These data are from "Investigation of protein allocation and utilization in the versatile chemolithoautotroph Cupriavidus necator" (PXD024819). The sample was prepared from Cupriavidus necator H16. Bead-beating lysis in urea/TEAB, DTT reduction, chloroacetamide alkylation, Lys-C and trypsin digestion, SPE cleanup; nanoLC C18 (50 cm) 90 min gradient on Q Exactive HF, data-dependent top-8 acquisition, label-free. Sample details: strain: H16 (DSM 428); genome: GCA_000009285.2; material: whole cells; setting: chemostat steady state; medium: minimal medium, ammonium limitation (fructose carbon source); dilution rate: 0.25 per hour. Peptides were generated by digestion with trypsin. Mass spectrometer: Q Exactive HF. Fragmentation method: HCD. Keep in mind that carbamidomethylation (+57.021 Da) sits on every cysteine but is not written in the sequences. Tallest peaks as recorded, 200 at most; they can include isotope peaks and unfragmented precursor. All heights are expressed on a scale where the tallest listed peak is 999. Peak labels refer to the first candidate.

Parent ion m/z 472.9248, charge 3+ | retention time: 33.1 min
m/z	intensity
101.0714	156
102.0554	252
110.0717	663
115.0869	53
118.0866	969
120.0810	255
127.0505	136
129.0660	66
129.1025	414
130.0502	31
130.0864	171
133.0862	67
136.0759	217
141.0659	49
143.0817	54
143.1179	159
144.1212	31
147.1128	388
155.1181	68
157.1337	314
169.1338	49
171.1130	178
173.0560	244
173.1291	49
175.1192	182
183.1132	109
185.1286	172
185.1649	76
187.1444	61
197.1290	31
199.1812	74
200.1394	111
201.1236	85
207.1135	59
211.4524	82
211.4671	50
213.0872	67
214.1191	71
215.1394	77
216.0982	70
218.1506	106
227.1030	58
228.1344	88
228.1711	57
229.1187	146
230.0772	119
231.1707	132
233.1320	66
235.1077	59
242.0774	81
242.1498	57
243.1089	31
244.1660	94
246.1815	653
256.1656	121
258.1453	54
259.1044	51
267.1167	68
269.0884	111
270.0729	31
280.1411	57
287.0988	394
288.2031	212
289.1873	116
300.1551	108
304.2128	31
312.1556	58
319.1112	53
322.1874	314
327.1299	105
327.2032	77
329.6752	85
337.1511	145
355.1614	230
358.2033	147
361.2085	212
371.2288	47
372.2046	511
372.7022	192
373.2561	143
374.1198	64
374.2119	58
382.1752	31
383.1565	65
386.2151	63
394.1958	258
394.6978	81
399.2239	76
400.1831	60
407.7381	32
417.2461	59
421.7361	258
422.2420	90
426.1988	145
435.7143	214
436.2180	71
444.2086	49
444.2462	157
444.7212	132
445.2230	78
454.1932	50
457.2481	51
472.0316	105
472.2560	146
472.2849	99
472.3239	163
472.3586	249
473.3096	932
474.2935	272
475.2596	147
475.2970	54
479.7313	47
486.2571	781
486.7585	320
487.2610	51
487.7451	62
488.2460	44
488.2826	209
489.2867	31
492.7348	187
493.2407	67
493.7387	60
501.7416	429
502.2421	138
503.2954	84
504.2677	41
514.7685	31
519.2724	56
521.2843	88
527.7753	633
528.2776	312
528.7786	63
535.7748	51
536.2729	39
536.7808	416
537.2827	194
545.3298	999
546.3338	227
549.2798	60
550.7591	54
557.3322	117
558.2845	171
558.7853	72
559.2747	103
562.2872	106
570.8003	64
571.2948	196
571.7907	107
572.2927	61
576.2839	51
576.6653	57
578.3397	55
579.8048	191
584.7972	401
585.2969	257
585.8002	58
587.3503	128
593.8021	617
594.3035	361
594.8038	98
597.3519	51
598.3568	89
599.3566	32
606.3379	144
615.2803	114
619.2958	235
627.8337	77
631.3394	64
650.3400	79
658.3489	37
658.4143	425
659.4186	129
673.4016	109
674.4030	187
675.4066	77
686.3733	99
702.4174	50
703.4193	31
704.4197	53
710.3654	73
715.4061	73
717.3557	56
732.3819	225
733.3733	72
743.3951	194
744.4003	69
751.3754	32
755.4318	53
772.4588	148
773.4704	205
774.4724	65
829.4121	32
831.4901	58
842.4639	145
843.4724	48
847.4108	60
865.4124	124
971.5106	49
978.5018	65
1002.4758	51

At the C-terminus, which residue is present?
V, valine.

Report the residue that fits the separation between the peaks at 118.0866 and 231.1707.
Taking the difference yields 113.0841, in agreement with leucine or isoleucine (L/I), residue mass 113.0841.

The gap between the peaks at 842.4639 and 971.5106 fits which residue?
The gap comes to 129.0467. The residue that fits is glutamate (E), residue mass 129.0426.

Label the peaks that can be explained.
118.09,y(1)
231.17,y(2)
185.13,b(2)
322.19,b(3)
606.34,b(6)
743.40,b(7)
372.20,b(7)^2+
842.46,b(8)
421.74,b(8)^2+
971.51,b(9)
486.26,b(9)^2+
536.78,b(10)^2+
593.80,b(11)^2+
650.34,b(12)^2+
327.20,y(3)-18
527.78,b(10)-18^2+
584.80,b(11)-18^2+
157.13,a(2)
578.34,a(6)
444.21,internal-VETN
102.06,imm(E)
110.07,imm(H)
422.24,b(8)^2+ M+1
486.76,b(9)^2+ M+1
487.26,b(9)^2+ M+2
528.28,b(10)-18^2+ M+1
528.78,b(10)-18^2+ M+2
537.28,b(10)^2+ M+1
585.30,b(11)-18^2+ M+1
585.80,b(11)-18^2+ M+2
594.30,b(11)^2+ M+1
594.80,b(11)^2+ M+2
744.40,b(7) M+1
843.47,b(8) M+1

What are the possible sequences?
ALHGNIHVETNLV [high, 99%]

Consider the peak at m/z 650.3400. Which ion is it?
Identity of m/z 650.3400: b(12)^2+ - the first 12 residues (ALHGNIHVETNL), charge 2+.

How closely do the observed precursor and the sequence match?
Taking 472.9246 as the calculated m/z, the error equals +0.3 ppm.

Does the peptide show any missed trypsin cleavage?
It has none.